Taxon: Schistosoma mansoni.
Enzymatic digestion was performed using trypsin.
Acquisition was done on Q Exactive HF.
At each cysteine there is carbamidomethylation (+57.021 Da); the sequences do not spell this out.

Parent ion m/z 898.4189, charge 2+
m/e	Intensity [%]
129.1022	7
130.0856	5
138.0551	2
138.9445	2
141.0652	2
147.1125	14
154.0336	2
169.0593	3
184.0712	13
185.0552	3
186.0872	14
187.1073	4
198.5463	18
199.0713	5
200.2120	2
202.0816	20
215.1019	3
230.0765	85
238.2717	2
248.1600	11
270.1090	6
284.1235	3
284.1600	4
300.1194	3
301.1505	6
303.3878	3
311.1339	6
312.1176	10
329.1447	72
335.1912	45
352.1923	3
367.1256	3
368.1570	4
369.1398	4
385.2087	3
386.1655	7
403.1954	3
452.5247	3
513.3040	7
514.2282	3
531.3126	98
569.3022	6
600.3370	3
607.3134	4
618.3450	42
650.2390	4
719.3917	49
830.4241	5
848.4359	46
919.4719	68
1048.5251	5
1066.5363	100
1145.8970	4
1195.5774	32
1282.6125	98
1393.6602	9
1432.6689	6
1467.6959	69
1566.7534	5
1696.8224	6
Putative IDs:
- NDVGQSEFAETSPVSTK: very high, 99%
PTMs: none
Calculated mass: 1794.8272 Da
Precursor error: -2.2 ppm
Explained intensity: 89%
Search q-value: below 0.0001
Measured neutral mass: 1794.823 Da
Ions assigned: 129.10 [y1-H2O], 130.09 [y1-NH3], 147.11 [y1], 186.09 [internal-GQ], 187.11 [internal-VS], 202.08 [a2], 215.10 [internal-DV], 230.08 [b2], 248.16 [y2], 284.16 [internal-SPV], 301.15 [a3], 311.13 [b3-H2O], 312.12 [b3-NH3], 329.14 [b3], 335.19 [y3], 368.16 [b4-H2O], 369.14 [b4-NH3], 385.21 [internal-TSPV], 386.17 [b4], 513.30 [y5-H2O], 514.23 [b5], 531.31 [y5], 600.34 [y6-H2O], 618.35 [y6], 719.39 [y7], 830.42 [y8-H2O], 848.44 [y8], 919.47 [y9], 1048.53 [y10-H2O], 1066.54 [y10], 1195.58 [y11], 1282.61 [y12], 1467.70 [y14], 1566.75 [y15]